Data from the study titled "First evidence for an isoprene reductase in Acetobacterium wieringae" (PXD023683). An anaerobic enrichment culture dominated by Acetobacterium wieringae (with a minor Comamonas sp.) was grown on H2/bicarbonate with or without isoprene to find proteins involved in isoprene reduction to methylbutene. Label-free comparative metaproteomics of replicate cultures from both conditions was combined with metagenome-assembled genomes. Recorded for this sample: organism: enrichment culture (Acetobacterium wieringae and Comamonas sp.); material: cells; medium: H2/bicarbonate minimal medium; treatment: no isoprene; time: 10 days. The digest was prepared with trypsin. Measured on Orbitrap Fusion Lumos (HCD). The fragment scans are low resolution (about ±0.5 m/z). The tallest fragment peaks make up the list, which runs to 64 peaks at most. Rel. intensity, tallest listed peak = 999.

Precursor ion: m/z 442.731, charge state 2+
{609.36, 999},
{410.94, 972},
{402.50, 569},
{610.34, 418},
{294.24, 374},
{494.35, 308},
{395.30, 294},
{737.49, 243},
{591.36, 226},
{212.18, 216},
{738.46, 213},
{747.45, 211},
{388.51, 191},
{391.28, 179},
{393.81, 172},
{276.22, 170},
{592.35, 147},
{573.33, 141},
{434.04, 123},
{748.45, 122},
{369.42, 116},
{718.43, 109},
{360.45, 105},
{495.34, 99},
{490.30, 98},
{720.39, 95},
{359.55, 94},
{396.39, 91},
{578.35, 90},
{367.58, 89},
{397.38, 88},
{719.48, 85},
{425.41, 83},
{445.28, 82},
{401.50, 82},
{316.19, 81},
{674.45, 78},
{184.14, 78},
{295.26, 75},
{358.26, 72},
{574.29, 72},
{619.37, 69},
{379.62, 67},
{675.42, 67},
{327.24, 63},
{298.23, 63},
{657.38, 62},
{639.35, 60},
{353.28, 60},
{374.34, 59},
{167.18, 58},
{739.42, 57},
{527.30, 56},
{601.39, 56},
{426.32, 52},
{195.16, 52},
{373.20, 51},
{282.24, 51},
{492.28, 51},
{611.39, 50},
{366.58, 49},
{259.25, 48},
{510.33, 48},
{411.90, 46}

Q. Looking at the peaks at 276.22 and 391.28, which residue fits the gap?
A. The gap is 115.06, which matches aspartate (D), residue mass 115.03.

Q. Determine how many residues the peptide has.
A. The peptide is 7 residues long.

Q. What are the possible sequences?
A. M[Oxidation]KDVTFK
Reliability: 0.99
Alternative assignments: none close

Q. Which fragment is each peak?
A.
609.36	y5+
610.34	y5+ isotope
294.24	y2+
494.35	y4+
395.30	y3+
737.49	y6+
591.36	b5+
391.28	b3+
276.22	b2+
573.33	b5-H2O+
434.04	parent-H2O++
369.42	y6++
495.34	y4+ isotope
490.30	b4+
720.39	b6-H2O+
396.39	y3+ isotope
374.34	b3-NH3+
373.20	b3-H2O+
259.25	b2-NH3+

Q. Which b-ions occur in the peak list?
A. b2, b3, b4 and b5.

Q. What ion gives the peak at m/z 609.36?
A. At m/z 609.36: y5+, corresponding to the last 5 residues (DVTFK), charge 1+.